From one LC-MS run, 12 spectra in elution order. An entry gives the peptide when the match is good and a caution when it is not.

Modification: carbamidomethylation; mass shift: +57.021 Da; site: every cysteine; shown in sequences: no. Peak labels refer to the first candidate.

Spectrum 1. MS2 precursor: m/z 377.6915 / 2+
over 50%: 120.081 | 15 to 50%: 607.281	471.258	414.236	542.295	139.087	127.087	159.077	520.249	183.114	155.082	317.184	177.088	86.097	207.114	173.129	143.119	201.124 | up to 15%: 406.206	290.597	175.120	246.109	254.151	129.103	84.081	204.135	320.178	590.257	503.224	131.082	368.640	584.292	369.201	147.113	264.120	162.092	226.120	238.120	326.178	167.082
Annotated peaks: 147.113 = y1 +K, 204.135 = y2 +G, 317.184 = y3 +P[+15.9949], 414.236 = y4 +P, 471.258 = y5 +G, 129.103 = y1-H2O, 590.257 = b7-H2O, 84.081 = K-NH3 immonium
Possible sequences:
1. GP[+15.9949]P[+15.9949]GPP[+15.9949]GK - likely, 70%
2. none of these - unlikely, 30%

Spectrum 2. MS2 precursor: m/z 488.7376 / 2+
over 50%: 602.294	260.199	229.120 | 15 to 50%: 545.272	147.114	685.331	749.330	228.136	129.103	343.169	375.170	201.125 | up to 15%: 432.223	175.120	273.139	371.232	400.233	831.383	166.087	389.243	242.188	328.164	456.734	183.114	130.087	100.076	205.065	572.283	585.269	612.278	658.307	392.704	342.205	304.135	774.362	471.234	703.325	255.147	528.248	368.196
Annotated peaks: 175.120 = y1 +R, 400.233 = y4 +AGP, 572.283 = y6 +GD, 255.147 = y2-NH3
Possible sequences:
1. KGAM[+15.9949]GDAGPR isolated at M+1 - possible, 60%
2. none of these - possible, 40%

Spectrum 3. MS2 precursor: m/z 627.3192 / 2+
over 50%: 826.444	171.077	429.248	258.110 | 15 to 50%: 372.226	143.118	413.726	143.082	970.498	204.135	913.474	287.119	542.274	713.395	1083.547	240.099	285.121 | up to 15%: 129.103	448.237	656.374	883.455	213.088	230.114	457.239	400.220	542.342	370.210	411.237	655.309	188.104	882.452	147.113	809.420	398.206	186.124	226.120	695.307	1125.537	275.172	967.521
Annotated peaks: 287.119 = y2 +HM, 913.474 = y8, 457.239 = y8(2+), 1125.537 = y10 +PD, 967.521 = b9, 448.237 = y8-H2O(2+), 411.237 = b8-H2O(2+)
Possible sequences:
1. KPDVQLTGQHM - unlikely, 30%
2. none of these - likely, 70%

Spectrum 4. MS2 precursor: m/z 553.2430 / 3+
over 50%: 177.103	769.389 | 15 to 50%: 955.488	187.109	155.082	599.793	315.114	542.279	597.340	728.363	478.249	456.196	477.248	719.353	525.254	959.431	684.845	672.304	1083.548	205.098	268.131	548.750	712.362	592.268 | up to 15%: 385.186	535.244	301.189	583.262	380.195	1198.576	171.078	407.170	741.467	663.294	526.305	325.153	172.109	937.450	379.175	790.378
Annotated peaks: 385.186 = y4, 790.378 = y7 +YLE, 937.450 = y8 +F, 672.304 = y12(2+), 155.082 = b2 +GP, 315.114 = b3 +C
Possible sequences:
1. GPCPDGHFYLEHSAA - probable, 85%
2. none of these - unlikely, 15%
Precursor mass error: +4.9 ppm
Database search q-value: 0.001
Specificity: one end was not made by the enzyme

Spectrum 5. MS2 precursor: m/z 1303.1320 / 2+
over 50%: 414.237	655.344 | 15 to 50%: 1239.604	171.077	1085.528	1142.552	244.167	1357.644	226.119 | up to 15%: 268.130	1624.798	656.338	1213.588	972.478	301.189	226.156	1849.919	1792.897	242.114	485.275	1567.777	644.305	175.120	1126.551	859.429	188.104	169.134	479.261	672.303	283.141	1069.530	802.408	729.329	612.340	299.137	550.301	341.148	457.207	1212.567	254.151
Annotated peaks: 244.167 = y2 +PK, 301.189 = y3 +G, 414.237 = y4 +P[+15.9949], 485.275 = y5 +A, 655.344 = y7 +P[+15.9949]G, 802.408 = y8 +F, 859.429 = y9 +G, 972.478 = y10 +P[+15.9949], 1085.528 = y11 +P[+15.9949], 1142.552 = y12 +G, 1213.588 = y13 +A, 1357.644 = y15 +GS, 1567.777 = y17 +PI, 1624.798 = y18 +G, 1792.897 = y20 +PA, 1849.919 = y21 +G, 226.156 = y2-H2O, 171.077 = internal-GP[+15.9949], 226.119 = internal-GPA, 242.114 = internal-AGP[+15.9949], 254.151 = internal-VGP, 268.130 = internal-P[+15.9949]GP, 283.141 = internal-GPAG, 299.137 = internal-GAP[+15.9949]G, 341.148 = internal-GP[+15.9949]P[+15.9949]G, 479.261 = internal-PVGPAG
Possible sequences:
1. GSDGSVGPVGPAGPIGSAGP[+15.9949]P[+15.9949]GFP[+15.9949]GAP[+15.9949]GPK - likely, 75%
2. none of these - unlikely, 25%

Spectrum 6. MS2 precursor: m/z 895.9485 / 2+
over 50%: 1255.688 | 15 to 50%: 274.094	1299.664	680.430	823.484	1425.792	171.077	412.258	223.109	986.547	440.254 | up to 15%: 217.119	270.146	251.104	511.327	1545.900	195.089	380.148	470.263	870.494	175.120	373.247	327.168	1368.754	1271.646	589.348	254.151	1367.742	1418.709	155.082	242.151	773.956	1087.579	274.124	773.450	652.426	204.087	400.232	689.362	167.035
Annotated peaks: 175.120 = y1 +R, 589.348 = y5, 1271.646 = y11, 1418.709 = y12 +F, 274.124 = b2 +IC, 400.232 = y7-NH3(2+)
Possible sequences:
1. ICVFGTCHNLPGLFR - probable, 85%
2. none of these - unlikely, 15%
Precursor mass error: +3.8 ppm
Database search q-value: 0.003
Specificity: one end was not made by the enzyme

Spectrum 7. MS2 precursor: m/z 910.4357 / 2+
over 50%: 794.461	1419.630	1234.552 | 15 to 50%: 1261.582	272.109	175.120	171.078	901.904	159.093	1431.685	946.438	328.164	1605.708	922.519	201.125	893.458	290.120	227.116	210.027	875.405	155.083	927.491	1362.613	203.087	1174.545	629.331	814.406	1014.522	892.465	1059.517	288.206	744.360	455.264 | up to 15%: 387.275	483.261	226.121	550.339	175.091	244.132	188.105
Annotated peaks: 227.116 = y2 +HA, 328.164 = y3 +T, 629.331 = y6 +TTV, 744.360 = y7 +D, 875.405 = y8 +M, 946.438 = y9 +A, 1059.517 = y10 +I, 1174.545 = y11 +D, 1261.582 = y12 +S, 1431.685 = y14 +GL, 203.087 = b2 +MA, 290.120 = b3 +S, 272.109 = b3-H2O, 175.091 = a2, 226.121 = internal-SVG-H2O, 244.132 = internal-SVG
Possible sequences:
1. MASVGLSDIAMDTTVTHA - confident, 99%
Precursor mass error: +4.2 ppm
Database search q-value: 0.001
Specificity: one end was not made by the enzyme

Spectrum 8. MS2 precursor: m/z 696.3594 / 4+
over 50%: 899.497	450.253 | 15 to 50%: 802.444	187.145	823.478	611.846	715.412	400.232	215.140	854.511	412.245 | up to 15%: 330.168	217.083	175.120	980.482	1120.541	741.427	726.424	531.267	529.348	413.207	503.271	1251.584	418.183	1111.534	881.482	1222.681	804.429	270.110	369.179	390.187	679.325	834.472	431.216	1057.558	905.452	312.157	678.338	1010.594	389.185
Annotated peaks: 175.120 = y1 +R, 529.348 = y4 +QLL, 715.412 = y6 +GE, 802.444 = y7 +S, 899.497 = y8 +P, 450.253 = y8(2+), 215.140 = b2 +TL, 431.216 = b4 +SE, 678.338 = b13(2+), 881.482 = y8-H2O, 413.207 = b4-H2O, 187.145 = a2, 217.083 = internal-SE, 312.157 = internal-LSE-H2O, 330.168 = internal-LSE
Possible sequences:
1. TLSELMSQTGHLGLAN[+0.9840]ASAPSGEQLLR - likely, 75%
2. none of these - unlikely, 25%

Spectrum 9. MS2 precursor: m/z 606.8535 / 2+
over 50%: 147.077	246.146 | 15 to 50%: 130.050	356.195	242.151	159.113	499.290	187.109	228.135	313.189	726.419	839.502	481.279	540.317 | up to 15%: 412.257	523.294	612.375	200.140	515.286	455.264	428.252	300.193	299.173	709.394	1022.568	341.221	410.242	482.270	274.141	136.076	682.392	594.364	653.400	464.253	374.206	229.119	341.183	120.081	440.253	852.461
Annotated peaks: 147.077 = y1 +Q, 246.146 = y2 +V, 374.206 = y3 +Q, 187.109 = b2 +SV, 300.193 = b3 +L, 428.252 = b4 +Q, 499.290 = b5 +A, 612.375 = b6 +I, 726.419 = b7 +N, 839.502 = b8 +L, 130.050 = y1-NH3, 228.135 = y2-H2O, 229.119 = y2-NH3, 356.195 = y3-H2O, 410.242 = b4-H2O, 481.279 = b5-H2O, 594.364 = b6-H2O, 709.394 = b7-NH3, 159.113 = a2, 242.151 = internal-LQ, 299.173 = internal-AIN, 313.189 = internal-LQA, 341.221 = internal-VLQ, 412.257 = internal-VLQA, 455.264 = internal-NLQV
Possible sequences:
1. SVLQAINLQVQ - confident, 99%
Precursor mass error: +4.2 ppm
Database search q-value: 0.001
Specificity: one end was not made by the enzyme

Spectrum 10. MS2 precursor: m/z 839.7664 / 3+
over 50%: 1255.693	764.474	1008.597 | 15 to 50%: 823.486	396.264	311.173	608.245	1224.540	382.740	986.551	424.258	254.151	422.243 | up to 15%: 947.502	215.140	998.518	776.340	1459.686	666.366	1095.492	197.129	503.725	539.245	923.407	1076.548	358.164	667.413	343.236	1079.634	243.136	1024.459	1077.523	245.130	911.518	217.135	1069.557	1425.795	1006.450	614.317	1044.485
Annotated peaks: 343.236 = y3 +PVK, 667.413 = y7, 764.474 = y8 +P, 382.740 = y8(2+), 1008.597 = y10 +PF, 1079.634 = y11 +A, 608.245 = b5, 776.340 = b7 +PA, 923.407 = b8 +F, 1024.459 = b9 +T, 1095.492 = b10 +A, 1224.540 = b11 +E, 396.264 = y4-H2O, 1006.450 = b9-H2O, 197.129 = internal-PV, 215.140 = internal-LT, 217.135 = internal-PF-CO, 243.136 = internal-EL, 245.130 = internal-PF, 254.151 = internal-PVG, 422.243 = internal-PPVGA
Possible sequences:
1. PAYEM[+15.9949]PAFTAELTAPFPPVGAPVK - likely, 75%
2. P[+15.9949]AYEMPAFTAELTAPFPPVGAPVK - unlikely, 25%

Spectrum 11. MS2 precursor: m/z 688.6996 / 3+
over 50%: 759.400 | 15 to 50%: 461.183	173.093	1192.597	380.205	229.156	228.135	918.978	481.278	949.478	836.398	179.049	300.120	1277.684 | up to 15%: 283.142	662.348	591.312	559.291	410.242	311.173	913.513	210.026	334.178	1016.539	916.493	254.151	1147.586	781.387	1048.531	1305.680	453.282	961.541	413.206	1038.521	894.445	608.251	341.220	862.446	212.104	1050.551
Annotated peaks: 591.312 = y5, 662.348 = y6 +A, 759.400 = y7 +P, 380.205 = y7(2+), 1016.539 = y10 +SGI, 862.446 = y16(2+), 918.978 = y17(2+) +L, 228.135 = b2 +VQ, 341.220 = b3 +L, 836.398 = b7, 949.478 = b8 +L, 1192.597 = b11 +VSG, 1305.680 = b12 +I, 173.093 = y3-NH3(2+), 1277.684 = a12
Possible sequences:
1. VQLNLMDLVSGIPATQSQK and a sodium ion in place of a proton (+21.982 Da), position not fixed by the fragments - probable, 90%

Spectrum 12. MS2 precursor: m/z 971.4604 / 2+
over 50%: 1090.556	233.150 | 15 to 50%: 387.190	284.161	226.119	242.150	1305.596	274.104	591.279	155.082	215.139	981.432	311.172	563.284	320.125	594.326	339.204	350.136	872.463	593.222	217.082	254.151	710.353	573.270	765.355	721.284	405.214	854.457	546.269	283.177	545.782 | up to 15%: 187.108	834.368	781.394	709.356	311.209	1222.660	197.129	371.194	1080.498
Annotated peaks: 233.150 = y2 +TI, 242.150 = b3 +AGL, 405.214 = b4 +Y, 591.279 = b6 +GE, 215.139 = y2-H2O, 387.190 = y4-H2O, 573.270 = b6-H2O, 563.284 = a6, 274.104 = internal-TGD, 320.125 = internal-GDF, 350.136 = internal-YGE, 371.194 = internal-EIGA
Possible sequences:
1. AGLYGEIGATGDFGDIGDTI - possible, 60%
2. none of these - possible, 40%

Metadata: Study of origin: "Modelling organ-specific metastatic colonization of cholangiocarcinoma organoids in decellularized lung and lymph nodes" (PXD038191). Species sampled: Homo sapiens. Conditions of this sample: material: decellularized lung tissue. Proteins were digested with trypsin. Note that the data were acquired on Orbitrap Fusion Lumos with HCD fragmentation.